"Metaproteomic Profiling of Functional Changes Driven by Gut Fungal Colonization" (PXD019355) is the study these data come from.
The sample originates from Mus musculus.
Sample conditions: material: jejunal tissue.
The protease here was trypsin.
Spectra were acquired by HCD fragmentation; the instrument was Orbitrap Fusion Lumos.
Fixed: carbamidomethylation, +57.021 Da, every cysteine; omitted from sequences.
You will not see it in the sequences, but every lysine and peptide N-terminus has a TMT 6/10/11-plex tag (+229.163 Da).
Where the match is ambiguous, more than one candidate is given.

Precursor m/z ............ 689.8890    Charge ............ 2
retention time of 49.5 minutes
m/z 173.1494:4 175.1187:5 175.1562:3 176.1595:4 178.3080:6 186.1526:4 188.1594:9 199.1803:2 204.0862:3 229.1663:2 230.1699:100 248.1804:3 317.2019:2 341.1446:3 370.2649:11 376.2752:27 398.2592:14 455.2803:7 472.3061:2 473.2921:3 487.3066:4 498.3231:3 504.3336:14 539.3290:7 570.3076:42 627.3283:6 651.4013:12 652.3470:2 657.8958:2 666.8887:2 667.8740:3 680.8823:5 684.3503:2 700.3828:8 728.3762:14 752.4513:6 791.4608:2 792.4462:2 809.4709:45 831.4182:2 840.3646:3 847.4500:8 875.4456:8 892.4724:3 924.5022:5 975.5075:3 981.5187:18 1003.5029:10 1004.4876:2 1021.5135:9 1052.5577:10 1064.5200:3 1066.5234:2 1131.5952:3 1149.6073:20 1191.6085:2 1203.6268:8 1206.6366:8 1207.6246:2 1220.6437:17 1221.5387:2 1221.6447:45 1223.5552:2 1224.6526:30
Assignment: PAGDGTFQK [0.99]
PTMs: only the fixed ones | Formula: C56[13C]8H101N13[15N]2O18 | Intensity explained: 62% | Cleavages seen: 8 of 8 | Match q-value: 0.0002 | Observed mass: 1377.763 Da | Residues the ladder does not order: none
Assigned peaks: 230.1699 is cleaved tag; 370.2649 is a2+; 376.2752 is y1+; 398.2592 is b2+; 455.2803 is b3+; 487.3066 is y2-NH3+; 504.3336 is y2+; 570.3076 is b4+; 627.3283 is b5+; 651.4013 is y3+; 680.8823 is precursor-H2O++; 700.3828 is a6+; 728.3762 is b6+; 752.4513 is y4+; 791.4608 is y5-H2O+; 792.4462 is y5-NH3+; 809.4709 is y5+; 847.4500 is a7+; 875.4456 is b7+; 924.5022 is y6+; 975.5075 is a8+; 981.5187 is y7+; 1003.5029 is b8+; 1052.5577 is y8+